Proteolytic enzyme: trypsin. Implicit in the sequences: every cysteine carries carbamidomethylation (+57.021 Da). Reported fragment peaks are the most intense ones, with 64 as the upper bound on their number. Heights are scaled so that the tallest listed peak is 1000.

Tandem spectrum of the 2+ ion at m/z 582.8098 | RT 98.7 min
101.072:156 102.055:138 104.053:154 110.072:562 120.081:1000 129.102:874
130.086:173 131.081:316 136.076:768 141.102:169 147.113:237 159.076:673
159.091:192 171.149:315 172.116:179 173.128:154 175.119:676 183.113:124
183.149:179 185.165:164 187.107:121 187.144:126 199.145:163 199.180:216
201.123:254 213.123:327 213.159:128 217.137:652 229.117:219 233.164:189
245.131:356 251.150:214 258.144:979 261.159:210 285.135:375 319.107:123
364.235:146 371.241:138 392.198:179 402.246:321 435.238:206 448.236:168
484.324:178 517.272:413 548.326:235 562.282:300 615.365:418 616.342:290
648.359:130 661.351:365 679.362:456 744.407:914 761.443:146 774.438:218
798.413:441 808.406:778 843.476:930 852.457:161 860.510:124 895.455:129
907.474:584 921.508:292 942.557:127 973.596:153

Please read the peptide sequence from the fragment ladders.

The neutral mass calculated from the precursor m/z 582.8098 and charge 2+ is 1163.605 Da.

y series read C-terminus first; origin at water plus a proton (19.018):
y1 175.119: +156.101 = R
y3 435.238: +260.119 = maybe L/I + M(+15.99), or P + Y; order not shown
y4 548.326: +113.088 = L/I
y5 679.362: +131.036 = M
y6 808.406: +129.044 = E
y7 907.474: +99.068 = V
MH+ minus the last y ion: 257.14 = maybe E + K, or R + T; order not shown

b ions read from the N-terminal end; the starting point is a proton (1.007):
b2 159.076: +158.069 = maybe A + S, or G + T; order not shown
b3 258.144: +99.068 = V

Result: [158.069]VVEML[260.119]R, incomplete where a mass is shown. L stands for leucine or isoleucine, which have the same mass.

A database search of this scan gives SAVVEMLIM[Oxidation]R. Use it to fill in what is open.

158.069 Da is SA, whose residues add up to 158.069.
260.119 Da is IM[Oxidation], whose residues add up to 260.119.
Total: 1163.604 Da calculated, 1163.605 Da from the precursor.

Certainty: 0.99
Peak identities:
mz,ion
175.119,y1
435.238,y3
548.326,y4
679.362,y5
808.406,y6
907.474,y7
159.076,b2
258.144,b3
371.241,y3-CH4SO
484.324,y4-CH4SO
615.365,y5-CH4SO
744.407,y6-CH4SO
843.476,y7-CH4SO
131.081,a2
102.055,imm E
104.053,imm M
Apparently also in the isolation window: MLFLVAQDTK [z=2] - y1 147.113, b2 245.131, b3 392.198, y5 562.282, y6 661.351, y7 774.438, y8 921.508